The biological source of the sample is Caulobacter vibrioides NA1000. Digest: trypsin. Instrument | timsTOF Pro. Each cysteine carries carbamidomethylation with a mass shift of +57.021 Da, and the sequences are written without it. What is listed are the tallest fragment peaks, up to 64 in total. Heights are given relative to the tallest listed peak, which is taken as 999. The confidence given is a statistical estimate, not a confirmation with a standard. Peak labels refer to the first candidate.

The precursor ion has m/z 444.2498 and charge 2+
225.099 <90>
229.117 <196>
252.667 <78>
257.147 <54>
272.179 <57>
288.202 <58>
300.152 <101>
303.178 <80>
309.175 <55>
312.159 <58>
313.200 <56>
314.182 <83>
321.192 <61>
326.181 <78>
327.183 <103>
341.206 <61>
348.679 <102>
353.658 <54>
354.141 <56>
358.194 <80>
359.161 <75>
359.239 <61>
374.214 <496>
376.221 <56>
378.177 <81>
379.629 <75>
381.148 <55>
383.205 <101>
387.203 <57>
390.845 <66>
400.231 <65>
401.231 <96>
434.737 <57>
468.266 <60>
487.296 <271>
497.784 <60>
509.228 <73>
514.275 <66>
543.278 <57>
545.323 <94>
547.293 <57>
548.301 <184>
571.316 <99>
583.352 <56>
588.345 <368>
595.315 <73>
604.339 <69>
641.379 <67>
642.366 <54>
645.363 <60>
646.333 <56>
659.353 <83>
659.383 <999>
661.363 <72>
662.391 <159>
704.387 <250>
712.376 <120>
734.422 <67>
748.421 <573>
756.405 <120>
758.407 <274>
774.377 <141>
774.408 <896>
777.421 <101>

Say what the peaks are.
303.18 (y(3)), 374.21 (y(4)), 487.30 (y(5)), 588.35 (y(6)), 659.38 (y(7)), 774.41 (y(8)), 229.12 (b(2)), 300.15 (b(3)), 571.32 (y(6)-17), 641.38 (y(7)-18), 642.37 (y(7)-17), 321.19 (y(7)-18(2+)), 756.41 (y(8)-18)

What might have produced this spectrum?
IDATIAGAR
Assignment confidence: very strong, 99%

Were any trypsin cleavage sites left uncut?
None were missed.

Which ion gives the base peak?
Peak m/z 659.383 -> y(7): the last 7 residues (ATIAGAR), charge 1+.